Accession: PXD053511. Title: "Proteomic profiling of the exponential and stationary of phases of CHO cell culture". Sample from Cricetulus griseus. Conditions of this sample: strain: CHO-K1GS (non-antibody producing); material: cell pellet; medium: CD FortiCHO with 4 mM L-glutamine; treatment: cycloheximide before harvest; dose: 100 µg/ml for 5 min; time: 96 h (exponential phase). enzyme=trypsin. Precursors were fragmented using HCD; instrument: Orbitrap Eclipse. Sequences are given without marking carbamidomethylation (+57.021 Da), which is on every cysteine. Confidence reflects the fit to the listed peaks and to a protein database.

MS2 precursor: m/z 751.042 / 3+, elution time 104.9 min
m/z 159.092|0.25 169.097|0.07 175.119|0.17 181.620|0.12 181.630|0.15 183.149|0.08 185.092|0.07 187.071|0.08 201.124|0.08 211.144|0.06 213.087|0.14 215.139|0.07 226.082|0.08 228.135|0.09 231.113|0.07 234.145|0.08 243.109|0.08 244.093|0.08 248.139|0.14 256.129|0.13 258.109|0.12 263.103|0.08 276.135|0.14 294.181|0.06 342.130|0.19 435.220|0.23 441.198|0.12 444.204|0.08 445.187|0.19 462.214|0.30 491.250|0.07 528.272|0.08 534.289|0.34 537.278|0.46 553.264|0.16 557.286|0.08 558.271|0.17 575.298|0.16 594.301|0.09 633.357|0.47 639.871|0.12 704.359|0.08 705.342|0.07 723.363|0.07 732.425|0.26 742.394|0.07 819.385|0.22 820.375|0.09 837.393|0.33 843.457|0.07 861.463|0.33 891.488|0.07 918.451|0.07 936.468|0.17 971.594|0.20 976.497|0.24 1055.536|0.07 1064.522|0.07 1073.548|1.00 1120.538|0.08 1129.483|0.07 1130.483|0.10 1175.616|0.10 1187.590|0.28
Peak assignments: imm W = 159.092, int(PD-CO) = 185.092, int(PD) = 213.087, int(VQ) = 228.135, y2 = 234.145, int(QN) = 243.109, a2 = 248.139, int(FD) = 263.103, b2 = 276.135, int(PDE) = 342.130, y4 = 435.220, int(PDEV) = 441.198, b3-H2O = 444.204, b3-NH3 = 445.187, b3 = 462.214, y10-H2O(2+) = 528.272, y5 = 534.289, y10(2+) = 537.278, b4-H2O = 557.286, b4-NH3 = 558.271, b4 = 575.298, y11(2+) = 594.301, y6 = 633.357, b5-H2O = 704.359, b5-NH3 = 705.342, y7 = 732.425, b6-H2O = 819.385, b6-NH3 = 820.375, b6 = 837.393, y8-H2O = 843.457, y8 = 861.463, b7-H2O = 918.451, b7 = 936.468, y9 = 976.497, y10-H2O = 1055.536, b8 = 1064.522, y10 = 1073.548, y11 = 1187.590
Assignment: QFWIFDVQNPDEVVVNSSK (confidence 99%)
Elemental formula: C103H151N25O32; Calculated monoisotopic mass: 2250.0957 Da; Share of listed intensity explained: 75%; Backbone bonds with an ion: 14 of 18; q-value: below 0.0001; Order not shown by the fragments: Q1-F2, F5-D6, N16-S17, S18-K19